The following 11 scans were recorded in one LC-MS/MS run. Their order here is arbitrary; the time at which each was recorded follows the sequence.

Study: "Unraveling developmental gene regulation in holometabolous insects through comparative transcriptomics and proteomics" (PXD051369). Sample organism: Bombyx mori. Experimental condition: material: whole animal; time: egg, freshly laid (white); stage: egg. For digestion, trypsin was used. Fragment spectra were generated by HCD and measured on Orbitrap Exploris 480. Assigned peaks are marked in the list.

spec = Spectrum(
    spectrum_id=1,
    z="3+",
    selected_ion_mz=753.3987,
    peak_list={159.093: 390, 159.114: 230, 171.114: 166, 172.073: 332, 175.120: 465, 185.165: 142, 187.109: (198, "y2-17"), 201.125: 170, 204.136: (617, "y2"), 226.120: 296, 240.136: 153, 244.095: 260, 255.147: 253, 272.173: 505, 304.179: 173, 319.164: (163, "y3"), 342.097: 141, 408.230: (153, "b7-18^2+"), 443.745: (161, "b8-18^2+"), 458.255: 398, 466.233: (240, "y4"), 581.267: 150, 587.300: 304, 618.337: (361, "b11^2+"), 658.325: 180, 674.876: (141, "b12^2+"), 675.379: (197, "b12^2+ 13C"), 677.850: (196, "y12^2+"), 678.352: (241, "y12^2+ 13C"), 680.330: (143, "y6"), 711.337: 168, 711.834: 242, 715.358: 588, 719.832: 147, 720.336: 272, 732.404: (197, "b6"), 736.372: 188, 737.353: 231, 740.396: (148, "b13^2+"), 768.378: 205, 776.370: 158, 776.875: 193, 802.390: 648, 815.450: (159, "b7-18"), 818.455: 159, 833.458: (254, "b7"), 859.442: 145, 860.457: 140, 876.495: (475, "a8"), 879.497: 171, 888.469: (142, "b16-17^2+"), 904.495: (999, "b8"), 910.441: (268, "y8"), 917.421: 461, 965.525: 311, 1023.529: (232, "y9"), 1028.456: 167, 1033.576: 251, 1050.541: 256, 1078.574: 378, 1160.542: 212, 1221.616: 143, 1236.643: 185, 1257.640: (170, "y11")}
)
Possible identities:
- RLYVAETAPPHIMVVDFDGK (confident)
RT: 94.9 min

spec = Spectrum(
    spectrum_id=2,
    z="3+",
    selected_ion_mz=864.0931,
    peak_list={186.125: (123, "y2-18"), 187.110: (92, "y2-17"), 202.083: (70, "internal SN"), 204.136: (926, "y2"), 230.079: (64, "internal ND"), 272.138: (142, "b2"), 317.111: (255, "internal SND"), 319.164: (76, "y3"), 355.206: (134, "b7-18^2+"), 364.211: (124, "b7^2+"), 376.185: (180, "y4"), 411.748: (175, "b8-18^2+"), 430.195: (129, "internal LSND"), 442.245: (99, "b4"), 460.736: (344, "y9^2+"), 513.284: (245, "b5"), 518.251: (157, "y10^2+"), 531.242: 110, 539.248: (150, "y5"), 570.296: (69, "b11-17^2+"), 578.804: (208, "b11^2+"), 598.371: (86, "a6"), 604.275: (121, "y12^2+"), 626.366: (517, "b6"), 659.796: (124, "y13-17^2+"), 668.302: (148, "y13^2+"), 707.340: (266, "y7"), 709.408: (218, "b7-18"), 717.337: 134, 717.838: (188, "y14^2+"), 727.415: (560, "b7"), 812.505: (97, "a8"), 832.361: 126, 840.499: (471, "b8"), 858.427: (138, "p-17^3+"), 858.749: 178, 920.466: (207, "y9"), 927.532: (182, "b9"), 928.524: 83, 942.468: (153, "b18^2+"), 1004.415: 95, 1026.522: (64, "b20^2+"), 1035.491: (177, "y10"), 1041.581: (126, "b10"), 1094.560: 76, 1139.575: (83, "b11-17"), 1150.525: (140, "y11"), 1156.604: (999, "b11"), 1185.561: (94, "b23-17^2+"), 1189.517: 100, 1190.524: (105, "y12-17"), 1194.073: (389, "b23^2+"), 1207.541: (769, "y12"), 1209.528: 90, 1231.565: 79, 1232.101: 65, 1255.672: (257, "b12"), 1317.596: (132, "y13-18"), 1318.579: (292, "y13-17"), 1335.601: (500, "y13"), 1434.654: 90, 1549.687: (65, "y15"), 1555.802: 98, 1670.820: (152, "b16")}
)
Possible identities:
- RDGLALTLSNDVQGDDGRPAYGDGK (confident)
RT: 73.4 min

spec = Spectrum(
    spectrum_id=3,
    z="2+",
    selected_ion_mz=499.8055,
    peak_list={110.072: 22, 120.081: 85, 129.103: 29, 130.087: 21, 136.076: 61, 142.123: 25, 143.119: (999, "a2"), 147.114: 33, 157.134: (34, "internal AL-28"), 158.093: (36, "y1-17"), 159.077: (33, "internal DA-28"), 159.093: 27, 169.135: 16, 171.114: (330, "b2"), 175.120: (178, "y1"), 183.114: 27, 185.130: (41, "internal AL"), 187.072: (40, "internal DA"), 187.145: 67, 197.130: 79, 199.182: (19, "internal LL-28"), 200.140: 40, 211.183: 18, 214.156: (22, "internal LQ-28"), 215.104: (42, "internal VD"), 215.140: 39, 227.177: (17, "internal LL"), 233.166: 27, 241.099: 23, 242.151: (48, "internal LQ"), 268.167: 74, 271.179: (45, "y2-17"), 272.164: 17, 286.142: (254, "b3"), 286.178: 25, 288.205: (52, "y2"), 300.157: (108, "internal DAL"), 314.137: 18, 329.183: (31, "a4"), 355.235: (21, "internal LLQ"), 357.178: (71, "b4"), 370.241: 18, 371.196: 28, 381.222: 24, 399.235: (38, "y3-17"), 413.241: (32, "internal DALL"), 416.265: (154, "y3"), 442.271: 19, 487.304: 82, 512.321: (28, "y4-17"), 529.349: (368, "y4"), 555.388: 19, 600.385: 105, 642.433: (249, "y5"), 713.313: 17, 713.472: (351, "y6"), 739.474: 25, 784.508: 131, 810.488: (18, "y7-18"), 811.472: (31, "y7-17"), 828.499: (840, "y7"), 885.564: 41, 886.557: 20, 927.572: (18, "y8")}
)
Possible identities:
- AVDALLQLR (confident)
RT: 88.6 min

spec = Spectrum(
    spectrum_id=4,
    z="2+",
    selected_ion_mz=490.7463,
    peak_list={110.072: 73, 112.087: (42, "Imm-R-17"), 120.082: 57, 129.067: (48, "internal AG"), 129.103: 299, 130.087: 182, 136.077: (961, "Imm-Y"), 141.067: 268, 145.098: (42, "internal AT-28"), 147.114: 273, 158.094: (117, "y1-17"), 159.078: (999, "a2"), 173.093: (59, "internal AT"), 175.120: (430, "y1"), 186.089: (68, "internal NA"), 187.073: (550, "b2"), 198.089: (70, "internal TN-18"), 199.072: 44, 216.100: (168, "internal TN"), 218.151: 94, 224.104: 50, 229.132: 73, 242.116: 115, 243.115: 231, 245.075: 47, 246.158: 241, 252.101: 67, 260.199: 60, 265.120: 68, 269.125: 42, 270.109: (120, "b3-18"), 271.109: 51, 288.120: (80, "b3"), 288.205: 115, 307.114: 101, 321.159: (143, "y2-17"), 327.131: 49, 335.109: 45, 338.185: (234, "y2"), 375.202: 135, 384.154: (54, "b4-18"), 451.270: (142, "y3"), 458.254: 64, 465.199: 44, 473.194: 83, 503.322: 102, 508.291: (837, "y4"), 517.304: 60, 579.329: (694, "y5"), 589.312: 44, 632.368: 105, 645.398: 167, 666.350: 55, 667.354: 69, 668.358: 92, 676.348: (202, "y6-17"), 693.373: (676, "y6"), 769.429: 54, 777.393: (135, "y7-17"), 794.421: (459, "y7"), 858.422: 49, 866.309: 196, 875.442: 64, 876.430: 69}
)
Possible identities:
- DATNAGLYR (confident)
RT: 39.7 min

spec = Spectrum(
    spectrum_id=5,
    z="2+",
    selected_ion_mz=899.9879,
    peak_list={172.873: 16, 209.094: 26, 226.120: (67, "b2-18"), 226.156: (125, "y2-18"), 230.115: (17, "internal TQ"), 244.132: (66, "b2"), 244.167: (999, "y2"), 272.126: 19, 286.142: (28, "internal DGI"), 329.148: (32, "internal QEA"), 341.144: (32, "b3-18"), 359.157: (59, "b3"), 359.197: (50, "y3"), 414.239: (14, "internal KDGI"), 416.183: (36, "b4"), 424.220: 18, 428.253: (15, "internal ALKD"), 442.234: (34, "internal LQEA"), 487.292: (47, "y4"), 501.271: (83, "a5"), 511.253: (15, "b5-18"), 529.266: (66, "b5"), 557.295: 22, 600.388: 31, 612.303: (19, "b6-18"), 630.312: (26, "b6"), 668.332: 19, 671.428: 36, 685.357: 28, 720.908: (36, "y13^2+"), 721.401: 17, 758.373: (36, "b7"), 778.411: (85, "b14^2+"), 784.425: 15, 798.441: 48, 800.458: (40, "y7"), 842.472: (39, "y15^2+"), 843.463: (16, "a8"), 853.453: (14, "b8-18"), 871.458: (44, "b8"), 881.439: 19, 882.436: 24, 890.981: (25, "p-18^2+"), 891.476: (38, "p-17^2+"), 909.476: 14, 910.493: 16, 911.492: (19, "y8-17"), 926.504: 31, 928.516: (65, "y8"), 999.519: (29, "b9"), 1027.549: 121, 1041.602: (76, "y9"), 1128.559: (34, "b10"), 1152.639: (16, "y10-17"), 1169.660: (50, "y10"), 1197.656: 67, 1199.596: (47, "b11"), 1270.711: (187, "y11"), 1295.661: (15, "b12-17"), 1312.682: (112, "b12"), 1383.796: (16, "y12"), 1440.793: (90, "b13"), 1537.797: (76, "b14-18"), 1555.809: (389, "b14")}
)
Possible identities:
- DKDGITQLQEALKDPK (confident)
RT: 76.0 min

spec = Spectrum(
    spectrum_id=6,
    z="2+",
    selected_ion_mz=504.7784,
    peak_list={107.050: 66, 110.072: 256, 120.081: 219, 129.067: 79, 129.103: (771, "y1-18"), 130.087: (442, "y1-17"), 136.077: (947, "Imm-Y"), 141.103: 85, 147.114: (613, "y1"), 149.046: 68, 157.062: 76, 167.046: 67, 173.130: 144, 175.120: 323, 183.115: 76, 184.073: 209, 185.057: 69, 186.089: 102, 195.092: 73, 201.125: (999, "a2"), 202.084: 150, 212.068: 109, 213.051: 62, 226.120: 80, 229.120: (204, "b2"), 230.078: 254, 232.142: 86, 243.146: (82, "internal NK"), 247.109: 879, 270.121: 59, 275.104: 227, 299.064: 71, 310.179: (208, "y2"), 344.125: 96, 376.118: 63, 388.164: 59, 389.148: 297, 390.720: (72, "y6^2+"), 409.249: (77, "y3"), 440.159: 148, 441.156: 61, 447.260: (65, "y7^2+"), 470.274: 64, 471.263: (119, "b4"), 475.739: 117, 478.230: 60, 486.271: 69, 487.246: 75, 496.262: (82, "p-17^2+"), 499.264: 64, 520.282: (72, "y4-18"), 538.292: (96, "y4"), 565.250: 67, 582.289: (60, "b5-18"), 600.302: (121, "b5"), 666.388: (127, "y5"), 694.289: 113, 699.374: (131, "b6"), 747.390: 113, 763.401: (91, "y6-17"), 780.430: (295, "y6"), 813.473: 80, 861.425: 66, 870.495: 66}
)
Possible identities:
- DLNKEVYK (fairly confident)
RT: 33.1 min

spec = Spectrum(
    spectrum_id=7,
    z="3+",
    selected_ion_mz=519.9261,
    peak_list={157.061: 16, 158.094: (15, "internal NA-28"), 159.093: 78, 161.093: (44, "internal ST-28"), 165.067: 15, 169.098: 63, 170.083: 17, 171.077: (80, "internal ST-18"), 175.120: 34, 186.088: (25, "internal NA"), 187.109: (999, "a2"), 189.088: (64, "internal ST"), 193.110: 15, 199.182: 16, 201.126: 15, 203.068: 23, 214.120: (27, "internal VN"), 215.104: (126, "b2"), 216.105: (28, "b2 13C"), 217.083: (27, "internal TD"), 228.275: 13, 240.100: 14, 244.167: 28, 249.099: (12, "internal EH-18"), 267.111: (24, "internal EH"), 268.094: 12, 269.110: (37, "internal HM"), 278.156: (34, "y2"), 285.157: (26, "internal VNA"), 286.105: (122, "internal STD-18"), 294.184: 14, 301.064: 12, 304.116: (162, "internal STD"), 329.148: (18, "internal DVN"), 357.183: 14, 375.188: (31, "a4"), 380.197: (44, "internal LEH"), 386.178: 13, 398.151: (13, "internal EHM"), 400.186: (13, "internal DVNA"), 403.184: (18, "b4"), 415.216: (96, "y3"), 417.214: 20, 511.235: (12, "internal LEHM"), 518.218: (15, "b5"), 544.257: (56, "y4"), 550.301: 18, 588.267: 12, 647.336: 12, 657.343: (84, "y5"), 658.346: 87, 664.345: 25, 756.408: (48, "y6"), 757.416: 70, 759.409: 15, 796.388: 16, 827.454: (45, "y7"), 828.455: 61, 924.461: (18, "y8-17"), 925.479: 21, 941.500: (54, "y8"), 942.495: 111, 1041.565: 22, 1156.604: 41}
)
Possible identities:
- DVSTDVNAVLEHMK (confident)
RT: 102.5 min

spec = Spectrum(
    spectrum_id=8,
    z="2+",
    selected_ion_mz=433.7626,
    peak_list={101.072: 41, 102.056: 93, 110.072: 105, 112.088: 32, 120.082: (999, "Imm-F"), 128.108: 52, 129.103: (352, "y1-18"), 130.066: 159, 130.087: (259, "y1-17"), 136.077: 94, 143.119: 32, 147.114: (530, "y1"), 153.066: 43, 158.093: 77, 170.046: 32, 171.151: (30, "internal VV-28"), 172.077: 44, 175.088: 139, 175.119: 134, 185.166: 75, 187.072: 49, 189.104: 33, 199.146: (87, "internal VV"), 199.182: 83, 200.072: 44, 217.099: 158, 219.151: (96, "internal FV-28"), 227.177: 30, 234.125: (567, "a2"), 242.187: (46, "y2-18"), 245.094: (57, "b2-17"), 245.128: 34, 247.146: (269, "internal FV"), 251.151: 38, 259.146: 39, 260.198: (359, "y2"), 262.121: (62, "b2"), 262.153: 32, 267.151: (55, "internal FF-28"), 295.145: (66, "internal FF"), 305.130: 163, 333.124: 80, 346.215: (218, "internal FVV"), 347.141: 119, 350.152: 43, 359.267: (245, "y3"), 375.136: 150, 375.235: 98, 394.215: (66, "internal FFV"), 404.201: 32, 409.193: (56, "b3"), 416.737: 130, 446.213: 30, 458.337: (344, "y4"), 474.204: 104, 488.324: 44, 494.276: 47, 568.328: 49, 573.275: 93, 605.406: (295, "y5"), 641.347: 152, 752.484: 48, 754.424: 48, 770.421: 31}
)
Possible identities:
- NFFVVIK (confident)
RT: 94.3 min

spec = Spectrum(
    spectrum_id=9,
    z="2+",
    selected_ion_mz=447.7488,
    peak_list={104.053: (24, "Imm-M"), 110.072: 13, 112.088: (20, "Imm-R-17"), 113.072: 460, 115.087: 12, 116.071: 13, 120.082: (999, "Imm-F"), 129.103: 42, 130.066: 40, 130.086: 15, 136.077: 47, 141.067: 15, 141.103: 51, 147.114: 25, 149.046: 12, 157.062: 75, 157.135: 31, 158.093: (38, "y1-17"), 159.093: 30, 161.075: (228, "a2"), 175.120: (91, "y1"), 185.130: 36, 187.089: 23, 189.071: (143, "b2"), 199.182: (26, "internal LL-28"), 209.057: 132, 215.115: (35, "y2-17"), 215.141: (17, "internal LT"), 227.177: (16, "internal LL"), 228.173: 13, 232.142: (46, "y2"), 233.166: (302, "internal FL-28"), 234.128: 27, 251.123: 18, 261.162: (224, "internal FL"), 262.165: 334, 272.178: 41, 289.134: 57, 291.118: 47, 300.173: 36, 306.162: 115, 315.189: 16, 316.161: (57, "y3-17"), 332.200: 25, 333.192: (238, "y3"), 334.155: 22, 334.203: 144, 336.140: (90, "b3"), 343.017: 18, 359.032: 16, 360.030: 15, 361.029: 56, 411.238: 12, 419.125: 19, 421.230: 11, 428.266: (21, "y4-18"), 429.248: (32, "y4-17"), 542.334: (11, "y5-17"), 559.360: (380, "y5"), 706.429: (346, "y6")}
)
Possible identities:
- GMFLLTGR (confident)
RT: 88.7 min

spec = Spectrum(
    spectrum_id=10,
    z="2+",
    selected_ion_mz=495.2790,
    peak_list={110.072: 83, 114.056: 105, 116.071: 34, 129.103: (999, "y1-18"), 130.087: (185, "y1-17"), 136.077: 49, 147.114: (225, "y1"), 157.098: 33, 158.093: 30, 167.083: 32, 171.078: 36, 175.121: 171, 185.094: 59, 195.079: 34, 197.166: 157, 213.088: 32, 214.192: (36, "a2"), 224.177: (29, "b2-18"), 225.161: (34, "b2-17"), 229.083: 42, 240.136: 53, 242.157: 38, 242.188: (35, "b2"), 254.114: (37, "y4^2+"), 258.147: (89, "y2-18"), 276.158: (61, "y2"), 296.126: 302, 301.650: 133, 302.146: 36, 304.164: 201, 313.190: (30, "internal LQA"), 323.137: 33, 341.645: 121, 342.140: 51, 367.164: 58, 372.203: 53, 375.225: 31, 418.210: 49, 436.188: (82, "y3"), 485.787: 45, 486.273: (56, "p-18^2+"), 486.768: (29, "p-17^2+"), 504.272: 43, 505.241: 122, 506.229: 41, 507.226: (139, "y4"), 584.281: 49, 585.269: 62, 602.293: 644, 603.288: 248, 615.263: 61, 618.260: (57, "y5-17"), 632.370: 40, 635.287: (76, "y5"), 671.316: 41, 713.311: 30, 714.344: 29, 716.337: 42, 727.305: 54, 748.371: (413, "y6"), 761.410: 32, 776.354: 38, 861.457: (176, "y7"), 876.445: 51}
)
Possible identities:
- KILQAC[Carbamidomethyl]EK (confident)
RT: 23.9 min

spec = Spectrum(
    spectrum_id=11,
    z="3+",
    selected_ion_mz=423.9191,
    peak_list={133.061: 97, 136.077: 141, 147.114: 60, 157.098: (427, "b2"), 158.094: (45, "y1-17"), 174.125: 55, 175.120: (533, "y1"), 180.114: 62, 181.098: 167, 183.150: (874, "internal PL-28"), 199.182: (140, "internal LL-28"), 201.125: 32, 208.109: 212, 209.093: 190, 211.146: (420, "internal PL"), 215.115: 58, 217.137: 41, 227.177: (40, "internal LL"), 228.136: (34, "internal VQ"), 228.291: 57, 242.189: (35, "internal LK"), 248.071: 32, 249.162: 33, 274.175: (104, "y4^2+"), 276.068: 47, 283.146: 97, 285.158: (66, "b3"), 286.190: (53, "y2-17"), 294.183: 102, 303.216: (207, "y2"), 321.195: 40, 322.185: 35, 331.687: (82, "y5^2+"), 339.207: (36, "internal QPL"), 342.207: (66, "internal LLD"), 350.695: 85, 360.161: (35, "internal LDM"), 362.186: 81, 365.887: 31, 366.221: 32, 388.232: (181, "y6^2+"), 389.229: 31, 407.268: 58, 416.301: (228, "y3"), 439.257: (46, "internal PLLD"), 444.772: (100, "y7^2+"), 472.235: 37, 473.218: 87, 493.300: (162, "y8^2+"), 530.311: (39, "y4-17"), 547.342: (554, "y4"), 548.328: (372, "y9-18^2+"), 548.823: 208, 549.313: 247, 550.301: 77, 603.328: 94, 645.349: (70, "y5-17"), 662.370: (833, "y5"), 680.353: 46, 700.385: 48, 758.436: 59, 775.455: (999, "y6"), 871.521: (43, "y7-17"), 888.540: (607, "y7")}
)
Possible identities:
- GVQPLLDMLKR (confident)
RT: 96.2 min